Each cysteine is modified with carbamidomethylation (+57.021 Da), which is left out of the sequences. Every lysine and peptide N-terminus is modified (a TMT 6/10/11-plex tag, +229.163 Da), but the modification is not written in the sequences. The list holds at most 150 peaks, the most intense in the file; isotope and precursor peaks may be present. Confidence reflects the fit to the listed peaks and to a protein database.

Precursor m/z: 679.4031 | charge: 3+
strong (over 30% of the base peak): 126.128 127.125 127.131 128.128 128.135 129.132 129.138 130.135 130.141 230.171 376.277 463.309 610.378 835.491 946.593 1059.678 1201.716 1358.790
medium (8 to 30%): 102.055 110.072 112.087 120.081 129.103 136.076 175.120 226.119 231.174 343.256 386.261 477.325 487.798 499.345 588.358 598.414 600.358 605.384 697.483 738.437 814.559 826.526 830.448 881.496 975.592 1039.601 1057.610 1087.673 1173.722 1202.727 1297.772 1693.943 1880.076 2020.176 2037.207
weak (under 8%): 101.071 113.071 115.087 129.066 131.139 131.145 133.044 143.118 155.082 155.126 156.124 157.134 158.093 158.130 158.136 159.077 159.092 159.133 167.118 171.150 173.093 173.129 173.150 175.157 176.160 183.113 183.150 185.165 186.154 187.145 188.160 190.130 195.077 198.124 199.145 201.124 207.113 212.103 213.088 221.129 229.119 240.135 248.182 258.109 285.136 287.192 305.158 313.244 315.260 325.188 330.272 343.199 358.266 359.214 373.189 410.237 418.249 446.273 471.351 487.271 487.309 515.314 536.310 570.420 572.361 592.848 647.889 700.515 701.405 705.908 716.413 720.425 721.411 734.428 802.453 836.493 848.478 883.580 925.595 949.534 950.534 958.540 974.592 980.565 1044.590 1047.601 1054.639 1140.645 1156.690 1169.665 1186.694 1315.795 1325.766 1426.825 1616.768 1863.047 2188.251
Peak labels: 376.277 [y1 +K] | 463.309 [y2 +S] | 610.378 [y3 +F] | 738.437 [y4 +Q] | 835.491 [y5 +P] | 418.249 [y5²⁺] | 949.534 [y6 +N] | 1693.943 [y10] | 343.256 [b1 +I] | 700.515 [b2 +K] | 814.559 [b3 +N] | 974.592 [b4 +C] | 487.798 [b4²⁺] | 1087.673 [b5 +L] | 1201.716 [b6 +N] | 1426.825 [b8 +PQ] | 358.266 [y1-H2O] | 720.425 [y4-H2O] | 721.411 [y4-NH3] | 592.848 [b6-NH3²⁺] | 315.260 [a1] | 946.593 [a4] | 1059.678 [a5] | 1173.722 [a6] | 325.188 [int(LNP)] | 373.189 [int(PQF)] | 101.071 [imm Q] | 120.081 [imm F] | 133.044 [imm C(cam)] | 230.171 [cleaved tag] | 126.128 [tag reporter] | 127.125 [tag reporter] | 127.131 [tag reporter] | 128.128 [tag reporter] | 128.135 [tag reporter] | 129.132 [tag reporter] | 129.138 [tag reporter] | 130.135 [tag reporter] | 130.141 [tag reporter] | 131.139 [tag reporter] | 131.145 [tag reporter] | 231.174 [cleaved tag+i] | 836.493 [y5+i] | 950.534 [y6+i] | 1202.727 [b6+i]
Peptide call: IKNCLNPQFSK (confident)
PTMs: only the fixed ones
Formula: C83[13C]12H157N20[15N]3O23S
Calculated mass: 2035.1857 Da
Mass error: +0.9 ppm
Explained intensity: 65%
Backbone bonds with an ion: 10 of 10
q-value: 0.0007
Observed mass: 2035.187 Da

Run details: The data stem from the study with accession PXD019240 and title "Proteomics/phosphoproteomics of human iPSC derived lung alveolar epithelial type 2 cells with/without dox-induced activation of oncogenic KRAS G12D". The sample under study is from Homo sapiens. Sample details: strain: iPSC line with NKX2-1 GFP and SFTPC tdTomato reporters; material: iPSC-derived alveolar epithelial type 2 cells; genotype: doxycycline-inducible KRAS G12D in AAVS1; extract: whole proteome; tmt mix: doxycycline vs vehicle. The protein sample was treated with trypsin for digestion. Which instrument? Q Exactive HF-X. These are deconvoluted peaks, so an ion of higher charge, the precursor included, can appear at its 1+ m/z.